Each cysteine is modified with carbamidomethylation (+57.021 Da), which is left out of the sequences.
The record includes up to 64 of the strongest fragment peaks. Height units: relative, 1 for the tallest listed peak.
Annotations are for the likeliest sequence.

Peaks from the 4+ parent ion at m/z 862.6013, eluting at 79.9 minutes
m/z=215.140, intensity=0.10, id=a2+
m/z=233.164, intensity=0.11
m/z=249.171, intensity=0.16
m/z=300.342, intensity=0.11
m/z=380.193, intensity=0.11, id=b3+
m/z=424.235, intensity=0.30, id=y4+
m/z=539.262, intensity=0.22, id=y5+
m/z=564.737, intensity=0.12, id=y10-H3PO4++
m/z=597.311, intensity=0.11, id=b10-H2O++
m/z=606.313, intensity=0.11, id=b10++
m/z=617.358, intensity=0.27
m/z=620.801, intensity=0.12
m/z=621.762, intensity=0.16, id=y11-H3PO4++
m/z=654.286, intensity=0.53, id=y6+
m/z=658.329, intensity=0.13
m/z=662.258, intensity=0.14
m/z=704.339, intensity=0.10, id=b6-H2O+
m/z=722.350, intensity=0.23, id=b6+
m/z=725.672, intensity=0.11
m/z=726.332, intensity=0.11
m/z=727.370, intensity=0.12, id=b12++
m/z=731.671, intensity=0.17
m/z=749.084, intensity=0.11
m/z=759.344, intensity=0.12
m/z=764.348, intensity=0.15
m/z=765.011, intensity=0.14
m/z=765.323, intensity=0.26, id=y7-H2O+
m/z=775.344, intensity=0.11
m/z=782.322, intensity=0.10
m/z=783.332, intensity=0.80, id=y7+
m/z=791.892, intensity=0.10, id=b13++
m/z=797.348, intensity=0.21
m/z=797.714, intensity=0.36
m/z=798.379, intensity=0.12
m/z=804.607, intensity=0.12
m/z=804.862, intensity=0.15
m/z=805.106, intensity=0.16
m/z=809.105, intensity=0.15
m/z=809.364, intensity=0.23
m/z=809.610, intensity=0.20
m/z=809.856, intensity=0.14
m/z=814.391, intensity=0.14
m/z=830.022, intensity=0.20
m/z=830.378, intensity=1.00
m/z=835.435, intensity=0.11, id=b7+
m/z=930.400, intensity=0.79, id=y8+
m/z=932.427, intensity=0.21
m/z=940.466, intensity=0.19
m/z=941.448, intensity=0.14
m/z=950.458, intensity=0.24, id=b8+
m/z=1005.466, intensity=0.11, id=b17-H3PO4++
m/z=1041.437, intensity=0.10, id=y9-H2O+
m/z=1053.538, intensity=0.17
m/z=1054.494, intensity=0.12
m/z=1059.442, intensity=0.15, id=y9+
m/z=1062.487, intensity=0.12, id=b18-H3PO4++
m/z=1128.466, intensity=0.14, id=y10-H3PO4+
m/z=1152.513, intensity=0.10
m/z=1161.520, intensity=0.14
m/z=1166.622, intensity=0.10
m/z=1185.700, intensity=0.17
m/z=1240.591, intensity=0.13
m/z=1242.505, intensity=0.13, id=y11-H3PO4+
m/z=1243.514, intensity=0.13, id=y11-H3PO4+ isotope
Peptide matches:
1. ELHENVLDK[+4.0251]ELEENDS[+79.9663]ENS[+79.9663]EFEDDGSEK[+4.0251] (99%)
Calculated mass: 3446.3687 Da; Precursor mass error: +2.1 ppm; Bonds covered: 13 of 27; From protein: 17S U2 SnRNP complex component HTATSF1 (HTATSF1, O43719); Precursor neutral mass: 3446.376 Da

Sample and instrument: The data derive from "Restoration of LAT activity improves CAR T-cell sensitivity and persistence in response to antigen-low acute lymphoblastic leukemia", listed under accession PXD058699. Source organism: Homo sapiens. Sample details: strain: Jurkat (CD22BBz CAR clone) co-incubated with NALM6; material: cells; time: 15 min co-incubation; extract: phosphopeptides (TiO2 and Fe-NTA enrichment); fraction: high pH fraction 6. Proteins were cut into peptides with trypsin. Mass spectrometer: Q Exactive HF-X. Fragmentation method: HCD.